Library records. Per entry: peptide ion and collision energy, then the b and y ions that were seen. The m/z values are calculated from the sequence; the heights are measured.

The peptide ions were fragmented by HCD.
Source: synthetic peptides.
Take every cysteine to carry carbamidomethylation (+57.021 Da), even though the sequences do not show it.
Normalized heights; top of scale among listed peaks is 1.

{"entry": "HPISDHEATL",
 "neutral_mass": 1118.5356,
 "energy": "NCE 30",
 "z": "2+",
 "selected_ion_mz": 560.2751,
 "peakList": {"982.484": [0.38, "y9"], "887.401": [0.09, "b8"], "885.431": [0.11, "y8"], "816.363": [0.10, "b7"], "772.347": [0.08, "y7"], "687.321": [0.15, "b6"], "570.288": [0.04, "y5"], "550.262": [0.15, "b5"], "494.728": [0.38, "b9^2+"], "491.746": [0.29, "y9^2+"], "444.204": [0.95, "b8^2+"], "408.685": [1.00, "b7^2+"], "348.203": [0.02, "b3"], "344.164": [0.30, "b6^2+"], "304.187": [0.02, "y3"], "235.119": [0.31, "b2"], "233.150": [0.30, "y2"], "132.102": [0.05, "y1"]}}

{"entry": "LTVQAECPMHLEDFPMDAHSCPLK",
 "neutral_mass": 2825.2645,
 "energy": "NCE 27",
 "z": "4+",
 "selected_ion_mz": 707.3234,
 "peakList": {"1193.010": [0.20, "y20^2+"], "1157.492": [0.06, "y19^2+"], "1155.529": [0.20, "y10"], "1092.970": [0.05, "y18^2+"], "1012.955": [0.23, "y17^2+"], "905.067": [0.13, "y23^3+"], "871.385": [0.35, "y22^3+"], "838.362": [0.42, "y21^3+"], "830.379": [0.06, "y14^2+"], "812.408": [0.07, "y7"], "795.676": [1.00, "y20^3+"], "771.997": [0.31, "y19^3+"], "741.371": [0.07, "y6"], "728.983": [0.23, "y18^3+"], "709.316": [0.05, "y12^2+"], "675.639": [0.16, "y17^3+"], "651.802": [0.24, "y11^2+"], "604.312": [0.16, "y5"], "578.268": [0.30, "y10^2+"], "513.303": [0.04, "b5"], "442.266": [0.05, "b4"], "406.708": [0.25, "y7^2+"], "371.189": [0.05, "y6^2+"], "215.139": [0.43, "b2"], "147.113": [0.14, "y1"]}}

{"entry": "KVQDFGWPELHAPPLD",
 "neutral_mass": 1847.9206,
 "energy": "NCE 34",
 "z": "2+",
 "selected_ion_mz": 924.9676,
 "peakList": {"1408.701": [0.05, "b12"], "1337.664": [0.03, "b11"], "1231.611": [0.01, "y11"], "1200.605": [0.02, "b10"], "1087.521": [0.02, "b9"], "988.510": [0.05, "y9"], "861.425": [0.06, "b7"], "762.414": [0.01, "y7"], "704.854": [0.02, "b12^2+"], "675.346": [0.02, "b6"], "669.336": [0.03, "b11^2+"], "649.330": [0.02, "y6"], "618.325": [0.02, "b5"], "512.271": [0.05, "y5"], "471.256": [0.05, "b4"], "441.234": [1.00, "y4"], "356.229": [0.03, "b3"], "344.182": [0.22, "y3"], "247.129": [0.03, "y2"], "228.171": [0.02, "b2"]}}

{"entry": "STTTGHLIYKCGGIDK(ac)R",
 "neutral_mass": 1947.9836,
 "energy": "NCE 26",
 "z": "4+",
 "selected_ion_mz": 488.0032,
 "peakList": {"847.409": [0.05, "y7"], "779.912": [0.06, "y13^2+"], "687.378": [0.08, "y6"], "682.871": [0.14, "y11^2+"], "626.329": [0.13, "y10^2+"], "621.324": [0.11, "y16^3+"], "587.642": [1.00, "y15^3+"], "569.787": [0.13, "y9^2+"], "553.959": [0.21, "y14^3+"], "520.277": [0.14, "y13^3+"], "501.270": [0.06, "y12^3+"], "488.256": [0.36, "y8^2+"], "460.251": [0.07, "y3"], "424.208": [0.07, "y7^2+"], "345.224": [0.14, "y2"], "189.087": [0.13, "b2"]}}

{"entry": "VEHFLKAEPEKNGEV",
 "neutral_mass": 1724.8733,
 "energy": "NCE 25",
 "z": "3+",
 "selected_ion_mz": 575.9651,
 "peakList": {"972.463": [0.07, "y9"], "954.504": [0.22, "b8"], "825.462": [0.04, "b7"], "813.910": [0.18, "y14^2+"], "804.904": [0.31, "b14^2+"], "772.384": [0.87, "y7"], "754.425": [0.11, "b6"], "749.388": [1.00, "y13^2+"], "740.383": [0.09, "b13^2+"], "711.872": [0.04, "b12^2+"], "680.859": [0.58, "y12^2+"], "675.331": [0.04, "y6"], "654.851": [0.07, "b11^2+"], "626.330": [0.16, "b5"], "607.325": [0.18, "y11^2+"], "590.803": [0.07, "b10^2+"], "550.783": [0.09, "y10^2+"], "546.288": [0.07, "y5"], "526.282": [0.04, "b9^2+"], "513.246": [0.13, "b4"], "477.756": [0.98, "b8^2+"], "413.235": [0.11, "b7^2+"], "386.695": [0.84, "y7^2+"], "377.716": [0.04, "b6^2+"], "366.177": [0.31, "b3"], "229.118": [0.40, "b2"], "118.086": [0.18, "y1"]}}

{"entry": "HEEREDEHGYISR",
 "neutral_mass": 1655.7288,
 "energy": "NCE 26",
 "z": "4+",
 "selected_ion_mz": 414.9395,
 "peakList": {"925.365": [0.10, "b7"], "796.322": [0.06, "b6"], "641.758": [0.11, "b10^2+"], "595.320": [0.77, "y5"], "560.226": [0.61, "b9^2+"], "553.249": [0.03, "y9^2+"], "538.298": [0.39, "y4"], "531.715": [0.23, "b8^2+"], "507.231": [0.42, "y12^3+"], "494.880": [0.02, "b12^3+"], "488.728": [0.02, "y8^2+"], "464.216": [0.25, "y11^3+"], "463.186": [0.80, "b7^2+"], "431.214": [0.26, "y7^2+"], "428.174": [0.13, "b10^3+"], "421.202": [0.06, "y10^3+"], "398.665": [0.77, "b6^2+"], "375.235": [1.00, "y3"], "373.820": [0.45, "b9^3+"], "366.693": [0.10, "y6^2+"], "354.813": [0.79, "b8^3+"], "298.164": [0.03, "y5^2+"], "276.630": [0.04, "b4^2+"], "269.653": [0.05, "y4^2+"], "267.109": [0.19, "b2"], "262.151": [0.42, "y2"], "188.121": [0.03, "y3^2+"], "175.119": [0.10, "y1"]}}

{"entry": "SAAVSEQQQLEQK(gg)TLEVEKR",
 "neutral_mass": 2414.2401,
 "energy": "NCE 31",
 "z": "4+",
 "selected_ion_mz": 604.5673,
 "peakList": {"1373.738": [0.08, "y10"], "1044.040": [0.69, "y16^2+"], "1000.524": [0.14, "y15^2+"], "992.503": [0.09, "b17^2+"], "936.003": [0.38, "y14^2+"], "874.499": [0.25, "y7"], "871.973": [0.47, "y13^2+"], "807.944": [0.51, "y12^2+"], "743.915": [0.68, "y11^2+"], "729.385": [0.22, "y17^3+"], "696.362": [0.63, "y16^3+"], "687.373": [0.43, "y10^2+"], "660.367": [0.34, "y5"], "624.338": [0.15, "y14^3+"], "622.852": [0.16, "y9^2+"], "558.822": [0.11, "y8^2+"], "531.325": [0.20, "y4"], "437.753": [0.06, "y7^2+"], "432.257": [0.16, "y3"], "329.182": [0.16, "b4"], "303.214": [0.09, "y2"], "230.114": [0.87, "b3"], "175.119": [0.19, "y1"], "159.076": [1.00, "b2"]}}